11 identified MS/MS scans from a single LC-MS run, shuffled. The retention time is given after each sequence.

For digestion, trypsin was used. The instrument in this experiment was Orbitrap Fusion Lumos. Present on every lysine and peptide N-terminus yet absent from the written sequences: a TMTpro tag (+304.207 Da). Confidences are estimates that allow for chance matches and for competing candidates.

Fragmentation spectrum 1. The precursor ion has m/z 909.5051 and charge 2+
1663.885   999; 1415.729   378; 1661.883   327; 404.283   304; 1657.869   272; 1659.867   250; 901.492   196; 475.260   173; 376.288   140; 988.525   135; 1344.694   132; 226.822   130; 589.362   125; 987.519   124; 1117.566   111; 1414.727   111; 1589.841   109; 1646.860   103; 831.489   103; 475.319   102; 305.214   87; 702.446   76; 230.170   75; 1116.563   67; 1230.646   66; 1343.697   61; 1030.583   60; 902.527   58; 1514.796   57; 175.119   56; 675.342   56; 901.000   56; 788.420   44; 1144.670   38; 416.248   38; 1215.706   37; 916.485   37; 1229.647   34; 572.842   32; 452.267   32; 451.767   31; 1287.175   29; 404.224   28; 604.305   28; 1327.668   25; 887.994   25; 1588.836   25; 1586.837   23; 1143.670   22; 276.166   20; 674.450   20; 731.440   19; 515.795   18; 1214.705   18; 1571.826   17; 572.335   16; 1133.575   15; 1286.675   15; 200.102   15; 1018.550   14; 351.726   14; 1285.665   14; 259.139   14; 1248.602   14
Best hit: VANLEAQLAEAQTR 99%
Peak assignments: y1 = 175.12, y2-NH3 = 259.14, y2 = 276.17, tag ion = 305.21, a1 = 376.29, y3 = 404.22, b1 = 404.28, y4 = 475.26, b2 = 475.32, b3-NH3 = 572.34, b3 = 589.36, y5 = 604.31, a4 = 674.45, y6 = 675.34, b4 = 702.45, y7 = 788.42, b5 = 831.49, parent-NH3++ = 901.00, b6 = 902.53, y8 = 916.49, y9 = 987.52, y9 13C = 988.53, b7 = 1030.58, y10 = 1116.56, b8 = 1143.67, b9 = 1214.71, y11 = 1229.65, y12 = 1343.70, y13 = 1414.73
Eluted at 70.9 min

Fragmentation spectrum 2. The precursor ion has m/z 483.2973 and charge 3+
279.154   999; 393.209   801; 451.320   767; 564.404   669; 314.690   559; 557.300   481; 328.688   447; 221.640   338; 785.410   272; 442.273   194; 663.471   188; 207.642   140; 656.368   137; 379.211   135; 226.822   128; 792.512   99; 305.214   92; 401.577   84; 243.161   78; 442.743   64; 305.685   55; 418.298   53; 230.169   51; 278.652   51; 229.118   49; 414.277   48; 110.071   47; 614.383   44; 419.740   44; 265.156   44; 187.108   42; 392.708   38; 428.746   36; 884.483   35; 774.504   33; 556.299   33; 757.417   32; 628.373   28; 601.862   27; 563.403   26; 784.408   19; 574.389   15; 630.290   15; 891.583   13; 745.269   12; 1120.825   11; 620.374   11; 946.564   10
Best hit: HDVEVLK 99%
Peak assignments: immonium H = 110.07, b1++ = 221.64, internal-VE = 229.12, b2++ = 279.15, tag ion = 305.21, b3++ = 328.69, b4++ = 393.21, a1 = 414.28, b1 = 442.27, b5++ = 442.74, y1 = 451.32, b2 = 557.30, y2 = 564.40, a3 = 628.37, b3 = 656.37, y3 = 663.47, a4 = 757.42, y4-H2O = 774.50, b4 = 785.41, y4 = 792.51, b5 = 884.48, y5 = 891.58
Eluted at 50.0 min

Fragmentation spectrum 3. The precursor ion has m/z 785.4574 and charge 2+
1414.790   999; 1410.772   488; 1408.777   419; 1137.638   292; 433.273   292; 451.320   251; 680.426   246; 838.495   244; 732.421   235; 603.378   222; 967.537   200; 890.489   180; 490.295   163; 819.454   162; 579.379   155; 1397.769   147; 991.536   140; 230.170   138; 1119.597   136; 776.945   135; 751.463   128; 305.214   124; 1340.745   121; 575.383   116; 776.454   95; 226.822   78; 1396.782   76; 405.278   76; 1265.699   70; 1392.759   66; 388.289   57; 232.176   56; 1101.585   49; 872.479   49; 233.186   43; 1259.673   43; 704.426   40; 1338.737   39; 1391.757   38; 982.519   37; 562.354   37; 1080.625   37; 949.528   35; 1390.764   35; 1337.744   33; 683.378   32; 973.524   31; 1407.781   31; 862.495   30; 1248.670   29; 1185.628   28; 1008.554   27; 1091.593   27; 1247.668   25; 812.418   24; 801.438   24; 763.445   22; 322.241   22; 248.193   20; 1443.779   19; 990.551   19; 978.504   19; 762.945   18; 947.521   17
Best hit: QGIESATQK 99%
Peak assignments: tag ion = 305.21, a1 = 405.28, b1 = 433.27, y1 = 451.32, b2 = 490.30, y2-NH3 = 562.35, a3 = 575.38, y2 = 579.38, b3 = 603.38, y3 = 680.43, a4 = 704.43, b4 = 732.42, y4 = 751.46, parent-H2O++ = 776.45, parent-NH3++ = 776.95, b5-H2O = 801.44, b5 = 819.45, y5 = 838.50, a6 = 862.50, b6-H2O = 872.48, b6 = 890.49, y6-H2O = 949.53, y6 = 967.54, b7-H2O = 973.52, b7 = 991.54, y7 = 1080.63, b8-H2O = 1101.59, b8 = 1119.60, y8 = 1137.64
Eluted at 44.1 min

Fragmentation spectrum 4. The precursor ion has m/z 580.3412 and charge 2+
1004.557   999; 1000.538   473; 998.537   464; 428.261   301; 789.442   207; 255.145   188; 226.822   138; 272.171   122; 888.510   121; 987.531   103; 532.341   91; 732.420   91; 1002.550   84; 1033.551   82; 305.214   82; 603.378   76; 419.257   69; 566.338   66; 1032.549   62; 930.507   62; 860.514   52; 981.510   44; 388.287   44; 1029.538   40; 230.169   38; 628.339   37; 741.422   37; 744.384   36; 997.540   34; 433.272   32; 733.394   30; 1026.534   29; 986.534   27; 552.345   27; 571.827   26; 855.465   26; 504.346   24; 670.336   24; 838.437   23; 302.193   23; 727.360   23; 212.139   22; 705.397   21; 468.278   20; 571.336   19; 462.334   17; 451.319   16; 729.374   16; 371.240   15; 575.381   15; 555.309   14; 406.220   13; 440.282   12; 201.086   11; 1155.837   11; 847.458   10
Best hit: NLAEGVPR 99%
Peak assignments: y2-NH3 = 255.15, y2 = 272.17, tag ion = 305.21, y3 = 371.24, b1 = 419.26, y4 = 428.26, a2 = 504.35, b2 = 532.34, parent-H2O++ = 571.34, parent-NH3++ = 571.83, a3 = 575.38, b3 = 603.38, y6 = 628.34, b4 = 732.42, y7 = 741.42, b5 = 789.44, a6 = 860.51, b6 = 888.51
Eluted at 47.3 min

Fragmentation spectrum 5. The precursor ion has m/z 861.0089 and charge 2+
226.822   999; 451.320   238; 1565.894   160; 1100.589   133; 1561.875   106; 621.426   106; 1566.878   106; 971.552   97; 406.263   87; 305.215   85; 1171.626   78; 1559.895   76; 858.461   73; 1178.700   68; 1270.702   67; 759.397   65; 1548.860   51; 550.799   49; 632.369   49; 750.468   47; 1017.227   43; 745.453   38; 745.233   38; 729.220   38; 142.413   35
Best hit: THSEVLEAVK 99%
Peak assignments: tag ion = 305.22, b1 = 406.26, y1 = 451.32, b7++ = 550.80, y3 = 621.43, y4 = 750.47, b4 = 759.40, b5 = 858.46, b6 = 971.55, b7 = 1100.59, b8 = 1171.63, y8 = 1178.70, b9 = 1270.70
Eluted at 52.7 min

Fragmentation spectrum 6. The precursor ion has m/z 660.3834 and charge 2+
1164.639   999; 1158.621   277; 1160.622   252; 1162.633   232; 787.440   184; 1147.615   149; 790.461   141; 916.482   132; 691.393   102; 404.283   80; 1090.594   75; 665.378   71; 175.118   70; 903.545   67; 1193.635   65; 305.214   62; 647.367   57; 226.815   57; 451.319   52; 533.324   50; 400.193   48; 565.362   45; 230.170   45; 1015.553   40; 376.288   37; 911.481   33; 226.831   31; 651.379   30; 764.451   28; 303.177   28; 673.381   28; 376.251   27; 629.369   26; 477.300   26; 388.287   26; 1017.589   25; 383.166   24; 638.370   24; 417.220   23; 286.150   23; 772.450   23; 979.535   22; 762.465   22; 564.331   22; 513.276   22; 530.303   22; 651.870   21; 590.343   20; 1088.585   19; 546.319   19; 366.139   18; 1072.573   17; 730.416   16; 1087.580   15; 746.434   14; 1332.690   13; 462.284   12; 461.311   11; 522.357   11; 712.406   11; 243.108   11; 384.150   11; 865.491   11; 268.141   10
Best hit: VEGTVLNQR 99%
Peak assignments: y1 = 175.12, y2-NH3 = 286.15, y2 = 303.18, tag ion = 305.21, a1 = 376.29, y3-NH3 = 400.19, b1 = 404.28, y3 = 417.22, y4-NH3 = 513.28, y4 = 530.30, b2 = 533.32, b3 = 590.34, y5 = 629.37, parent-H2O++ = 651.38, parent-NH3++ = 651.87, b4-H2O = 673.38, b4 = 691.39, y6-H2O = 712.41, y6 = 730.42, a5 = 762.47, b5-H2O = 772.45, y7 = 787.44, b5 = 790.46, b6 = 903.55, y8 = 916.48, b7 = 1017.59
Eluted at 49.2 min

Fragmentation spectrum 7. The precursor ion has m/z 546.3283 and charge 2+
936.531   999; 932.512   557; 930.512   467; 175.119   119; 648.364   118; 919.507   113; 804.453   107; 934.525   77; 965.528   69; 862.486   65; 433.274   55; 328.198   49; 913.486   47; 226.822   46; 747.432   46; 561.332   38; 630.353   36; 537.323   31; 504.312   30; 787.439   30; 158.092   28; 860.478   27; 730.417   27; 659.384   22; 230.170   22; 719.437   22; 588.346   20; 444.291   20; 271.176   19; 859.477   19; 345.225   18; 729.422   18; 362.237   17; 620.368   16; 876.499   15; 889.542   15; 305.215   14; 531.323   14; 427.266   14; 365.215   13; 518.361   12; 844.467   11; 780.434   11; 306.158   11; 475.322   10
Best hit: GAAGSVGLR 99%
Peak assignments: y1-NH3 = 158.09, y1 = 175.12, y2-NH3 = 271.18, tag ion = 305.22, y3-NH3 = 328.20, y3 = 345.23, b1 = 362.24, y4-NH3 = 427.27, b2 = 433.27, y4 = 444.29, b3 = 504.31, y5 = 531.32, parent-H2O++ = 537.32, b4 = 561.33, y6 = 588.35, a5 = 620.37, b5-H2O = 630.35, b5 = 648.36, y7 = 659.38, a6 = 719.44, b6-H2O = 729.42, y8 = 730.42, b6 = 747.43, b7 = 804.45
Eluted at 40.0 min

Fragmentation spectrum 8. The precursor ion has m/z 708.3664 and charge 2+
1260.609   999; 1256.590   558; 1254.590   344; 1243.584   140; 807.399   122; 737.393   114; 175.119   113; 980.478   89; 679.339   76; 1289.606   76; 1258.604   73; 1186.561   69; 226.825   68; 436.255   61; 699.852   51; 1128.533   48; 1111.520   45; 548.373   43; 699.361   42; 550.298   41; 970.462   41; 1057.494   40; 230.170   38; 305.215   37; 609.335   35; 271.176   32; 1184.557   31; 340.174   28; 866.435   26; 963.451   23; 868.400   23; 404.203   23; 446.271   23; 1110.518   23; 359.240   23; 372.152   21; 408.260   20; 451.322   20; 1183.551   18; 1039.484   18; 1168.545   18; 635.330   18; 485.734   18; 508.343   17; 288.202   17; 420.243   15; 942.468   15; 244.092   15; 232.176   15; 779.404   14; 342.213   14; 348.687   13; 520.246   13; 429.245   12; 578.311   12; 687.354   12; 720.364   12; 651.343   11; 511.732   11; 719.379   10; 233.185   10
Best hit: MNEQYSALR 99%
Peak assignments: y1 = 175.12, y2-NH3 = 271.18, y2 = 288.20, tag ion = 305.22, y3-NH3 = 342.21, y3 = 359.24, internal-NEQ = 372.15, a1 = 408.26, y4-NH3 = 429.25, b1 = 436.26, y4 = 446.27, b2 = 550.30, y5 = 609.34, a3 = 651.34, b3 = 679.34, parent-H2O++ = 699.36, parent-NH3++ = 699.85, y6-H2O = 719.38, y6-NH3 = 720.36, y6 = 737.39, a4 = 779.40, b4 = 807.40, y7 = 866.44, a5 = 942.47, y8-NH3 = 963.45, b5 = 970.46, y8 = 980.48, b6-H2O = 1039.48, b6 = 1057.49, b7-H2O = 1110.52, b7 = 1128.53
Eluted at 49.4 min

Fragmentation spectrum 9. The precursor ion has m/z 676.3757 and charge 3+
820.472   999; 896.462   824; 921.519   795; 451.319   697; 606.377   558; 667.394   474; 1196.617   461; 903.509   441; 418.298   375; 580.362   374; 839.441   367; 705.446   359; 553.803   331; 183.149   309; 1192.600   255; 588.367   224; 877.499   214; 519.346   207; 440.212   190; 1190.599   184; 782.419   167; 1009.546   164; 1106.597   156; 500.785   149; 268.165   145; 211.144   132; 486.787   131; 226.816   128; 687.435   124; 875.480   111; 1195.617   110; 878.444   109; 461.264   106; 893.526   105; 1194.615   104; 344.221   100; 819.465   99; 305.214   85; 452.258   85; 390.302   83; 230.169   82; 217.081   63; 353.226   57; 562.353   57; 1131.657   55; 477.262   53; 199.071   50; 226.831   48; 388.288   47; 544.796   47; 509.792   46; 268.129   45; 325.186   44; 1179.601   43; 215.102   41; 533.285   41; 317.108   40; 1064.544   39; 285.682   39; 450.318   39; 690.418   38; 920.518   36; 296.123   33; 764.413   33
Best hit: ITSVDTPLGGDSEK 99%
Peak assignments: internal-PL-CO = 183.15, internal-DT-H2O = 199.07, internal-PL = 211.14, internal-VD = 215.10, internal-DT = 217.08, internal-PLG = 268.17, tag ion = 305.21, internal-GGDS = 317.11, internal-PLGG = 325.19, a1 = 390.30, b1 = 418.30, internal-PLGGD = 440.21, y1 = 451.32, b2 = 519.35, y8-H2O++ = 544.80, y8++ = 553.80, y2-H2O = 562.35, y2 = 580.36, b3-H2O = 588.37, b3 = 606.38, y3 = 667.39, b4-H2O = 687.44, b4 = 705.45, y4-H2O = 764.41, y4 = 782.42, b5 = 820.47, y5 = 839.44, y6-H2O = 878.44, a6 = 893.53, y6 = 896.46, b6-H2O = 903.51, b6 = 921.52, y7 = 1009.55, y8 = 1106.60, b8 = 1131.66
Eluted at 65.5 min

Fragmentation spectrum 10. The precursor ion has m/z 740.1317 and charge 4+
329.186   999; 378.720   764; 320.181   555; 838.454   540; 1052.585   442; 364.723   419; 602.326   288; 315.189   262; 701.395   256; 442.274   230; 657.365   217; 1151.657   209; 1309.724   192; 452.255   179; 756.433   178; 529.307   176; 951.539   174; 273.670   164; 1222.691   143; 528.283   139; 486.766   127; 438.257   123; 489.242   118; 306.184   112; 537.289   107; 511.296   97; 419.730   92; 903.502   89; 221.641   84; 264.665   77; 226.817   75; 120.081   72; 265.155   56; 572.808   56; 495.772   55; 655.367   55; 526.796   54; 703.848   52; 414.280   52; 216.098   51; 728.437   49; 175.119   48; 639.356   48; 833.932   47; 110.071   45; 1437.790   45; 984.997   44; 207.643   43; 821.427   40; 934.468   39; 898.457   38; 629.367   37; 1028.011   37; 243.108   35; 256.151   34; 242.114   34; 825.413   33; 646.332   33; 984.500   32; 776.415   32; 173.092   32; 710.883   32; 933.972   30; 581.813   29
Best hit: HSQVFSTAEDNQSAVTIHVLQGER 99%
Peak assignments: immonium H = 110.07, immonium F = 120.08, internal-TA = 173.09, y1 = 175.12, internal-SQ = 216.10, b1++ = 221.64, internal-NQ = 243.11, b2-H2O++ = 256.15, b2++ = 265.16, b3-H2O++ = 320.18, b3++ = 329.19, b4++ = 378.72, a1 = 414.28, y7++ = 419.73, b1 = 442.27, b5++ = 452.26, b6-H2O++ = 486.77, y4 = 489.24, b6++ = 495.77, b2-H2O = 511.30, y9++ = 526.80, b2 = 529.31, b7-H2O++ = 537.29, b8-H2O++ = 572.81, b8++ = 581.81, y5 = 602.33, a3 = 629.37, b3-H2O = 639.36, b9++ = 646.33, y12++ = 655.37, b3 = 657.37, y6 = 701.40, b10++ = 703.85, y13-NH3++ = 710.88, a4 = 728.44, b4 = 756.43, y14++ = 776.42, y7-NH3 = 821.43, y15-NH3++ = 825.41, y15++ = 833.93, y7 = 838.45, y16++ = 898.46, b5 = 903.50, y17++ = 933.97, y17++ 13C = 934.47, y8 = 951.54, y18++ = 984.50, y18++ 13C = 985.00, y19++ = 1028.01, y9 = 1052.59, y10 = 1151.66, y11 = 1222.69, y12 = 1309.72, y13 = 1437.79
Eluted at 60.5 min

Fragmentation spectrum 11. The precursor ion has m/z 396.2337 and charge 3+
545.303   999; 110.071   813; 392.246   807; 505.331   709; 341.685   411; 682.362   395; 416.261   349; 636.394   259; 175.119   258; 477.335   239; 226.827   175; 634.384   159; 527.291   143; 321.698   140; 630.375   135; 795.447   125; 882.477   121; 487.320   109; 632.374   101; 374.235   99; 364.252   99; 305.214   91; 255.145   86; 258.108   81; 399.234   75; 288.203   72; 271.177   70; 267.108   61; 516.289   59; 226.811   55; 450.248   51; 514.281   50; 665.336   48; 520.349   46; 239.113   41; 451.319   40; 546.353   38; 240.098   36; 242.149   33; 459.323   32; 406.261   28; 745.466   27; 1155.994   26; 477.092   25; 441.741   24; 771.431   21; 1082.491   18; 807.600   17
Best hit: SLHEQLR 99%
Peak assignments: immonium H = 110.07, y1 = 175.12, internal-HE-CO = 239.11, internal-EQ-H2O = 240.10, internal-QL = 242.15, internal-EQ = 258.11, internal-HE = 267.11, y2-NH3 = 271.18, y2 = 288.20, tag ion = 305.21, b3++ = 321.70, y5++ = 341.69, a1 = 364.25, b1 = 392.25, y3-NH3 = 399.23, y3 = 416.26, b5++ = 450.25, a2 = 477.34, b2-H2O = 487.32, b2 = 505.33, y4-H2O = 527.29, y4 = 545.30, y5-NH3 = 665.34, y5 = 682.36, b4 = 771.43, y6 = 795.45
Eluted at 35.0 min